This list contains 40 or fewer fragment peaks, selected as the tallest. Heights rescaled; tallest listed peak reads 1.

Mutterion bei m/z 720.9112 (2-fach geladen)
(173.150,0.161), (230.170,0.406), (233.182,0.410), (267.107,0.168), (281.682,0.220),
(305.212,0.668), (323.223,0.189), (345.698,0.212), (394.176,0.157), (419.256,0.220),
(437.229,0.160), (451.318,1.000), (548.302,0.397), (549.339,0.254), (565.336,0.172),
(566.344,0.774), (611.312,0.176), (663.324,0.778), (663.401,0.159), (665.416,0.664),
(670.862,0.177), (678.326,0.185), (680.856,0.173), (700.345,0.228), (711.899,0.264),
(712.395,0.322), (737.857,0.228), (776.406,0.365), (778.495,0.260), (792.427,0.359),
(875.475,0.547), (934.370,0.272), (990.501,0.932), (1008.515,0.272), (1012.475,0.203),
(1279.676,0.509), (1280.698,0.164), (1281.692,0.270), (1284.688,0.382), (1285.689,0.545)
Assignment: [+304.2071]-NEDLVDK[+304.2071]
Est. probability: 99%
Formula: C50[13C]14H107N11[15N]4O21
Theoretical neutral mass: 1439.8117 Da
Precursor error: -2.7 ppm
Cleavages seen: 6 of 6
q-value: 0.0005
Protein: Ubiquitin thioesterase otulin (OTULIN, Q96BN8)
Organism: Homo sapiens
Neutral mass: 1439.808 Da
Interpreted peaks:
  451.318 y1
  990.501 b6
  663.324 b3
  566.344 y2
  305.212 tag ion
  665.416 y3
  875.475 b5
  548.302 b2
  776.406 b4
  712.395 precursor-17(2+)
  711.899 precursor-18(2+)
  778.495 y4
  419.256 b1

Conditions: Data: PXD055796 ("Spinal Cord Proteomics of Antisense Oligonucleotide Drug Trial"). Material from Homo sapiens was analysed. Sample conditions: run type: fraction series; material: spinal cord tissue; extract: high-pH reversed-phase peptide fraction; fraction: 49. Protein digestion was performed with trypsin. The instrument in this experiment was Orbitrap Astral; ions were fragmented by HCD.